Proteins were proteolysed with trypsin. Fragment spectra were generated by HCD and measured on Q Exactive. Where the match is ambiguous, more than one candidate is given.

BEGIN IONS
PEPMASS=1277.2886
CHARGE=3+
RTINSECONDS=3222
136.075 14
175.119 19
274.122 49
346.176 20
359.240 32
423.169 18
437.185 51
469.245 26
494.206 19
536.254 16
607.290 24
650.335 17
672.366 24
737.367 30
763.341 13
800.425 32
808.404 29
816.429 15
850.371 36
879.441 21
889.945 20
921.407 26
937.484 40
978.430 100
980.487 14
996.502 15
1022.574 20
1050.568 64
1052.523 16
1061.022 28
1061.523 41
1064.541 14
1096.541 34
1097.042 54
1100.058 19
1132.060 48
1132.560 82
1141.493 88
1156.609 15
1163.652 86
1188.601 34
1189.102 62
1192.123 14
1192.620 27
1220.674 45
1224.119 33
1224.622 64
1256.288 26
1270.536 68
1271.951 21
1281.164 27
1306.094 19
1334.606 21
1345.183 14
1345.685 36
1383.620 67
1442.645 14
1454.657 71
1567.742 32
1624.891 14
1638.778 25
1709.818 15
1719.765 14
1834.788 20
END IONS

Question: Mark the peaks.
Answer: 175.12 y1, 359.24 y3, 763.34 y6, 850.37 y7, 921.41 y8, 978.43 y9, 1141.49 y10, 1270.54 y11, 1383.62 y12, 1454.66 y13, 1567.74 y14, 1638.78 y15, 1709.82 y16, 672.37 b6, 800.43 b8, 937.48 b9, 469.25 b9++, 1050.57 b10, 1163.65 b11, 1220.67 b12, 816.43 b17++, 889.95 b18++, 996.50 b20++, 1061.02 b21++, 1096.54 b22++, 1132.06 b23++, 1188.60 b24++, 1224.12 b25++, 1345.18 b27++, 1022.57 a10, 136.08 immonium Y, 1061.52 b21++ isotope, 1097.04 b22++ isotope, 1132.56 b23++ isotope, 1189.10 b24++ isotope, 1224.62 b25++ isotope, 1345.69 b27++ isotope

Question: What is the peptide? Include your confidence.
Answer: STDRVLGAHILGPGAGEM(+15.99)VNEAALALEYGASC(+57.02)EDIAR
How sure: confident, 99%